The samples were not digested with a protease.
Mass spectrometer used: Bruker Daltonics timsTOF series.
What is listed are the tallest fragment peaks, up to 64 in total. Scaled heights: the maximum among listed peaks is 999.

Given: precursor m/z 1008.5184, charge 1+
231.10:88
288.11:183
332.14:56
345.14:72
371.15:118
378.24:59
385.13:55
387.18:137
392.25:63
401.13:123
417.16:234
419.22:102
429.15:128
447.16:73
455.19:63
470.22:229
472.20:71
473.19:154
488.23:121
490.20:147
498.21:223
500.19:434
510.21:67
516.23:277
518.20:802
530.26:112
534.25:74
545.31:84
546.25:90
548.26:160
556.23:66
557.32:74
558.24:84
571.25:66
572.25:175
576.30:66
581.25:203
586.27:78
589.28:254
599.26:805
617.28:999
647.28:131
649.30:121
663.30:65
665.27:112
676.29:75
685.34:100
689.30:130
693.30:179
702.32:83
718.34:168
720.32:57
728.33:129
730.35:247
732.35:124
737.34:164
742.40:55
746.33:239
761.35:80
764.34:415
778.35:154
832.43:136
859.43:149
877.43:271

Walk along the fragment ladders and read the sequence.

The precursor at m/z 1008.5184 with charge 1+ has a neutral mass of 1007.511 Da.

b ladder (N-terminus first), start = proton (1.007):
b2 231.10: +230.09 = tentatively E + T, or M + V, order unknown
b3 332.14: +101.04 = T
b4 447.16: +115.02 = D
b5 518.20: +71.04 = A
b6 617.28: +99.08 = V
b7 764.34: +147.06 = F
b8 877.43: +113.09 = L/I
From: last b ion; to: whole peptide (MH+ - H2O); difference: 113.08 = L/I

These steps get as far as [gap 230.09]TDAVFLL, leaving the gaps open. I and L are not distinguished.

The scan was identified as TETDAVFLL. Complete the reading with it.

Gap 230.09 -> TE (230.090)
Peptide mass: 1007.518 Da (calculated).

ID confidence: 99%
What each peak is: {"b2": 231.10, "int. TDA": 288.11, "b3": 332.14, "int. TDAV": 387.18, "y3": 392.25, "int. ETDA": 417.16, "b4-H2O": 429.15, "b4": 447.16, "a5": 490.20, "b5-H2O": 500.19, "b5": 518.20, "a6": 589.28, "b6-H2O": 599.26, "b6": 617.28, "b7-H2O": 746.33, "b7": 764.34, "b8-H2O": 859.43, "b8": 877.43}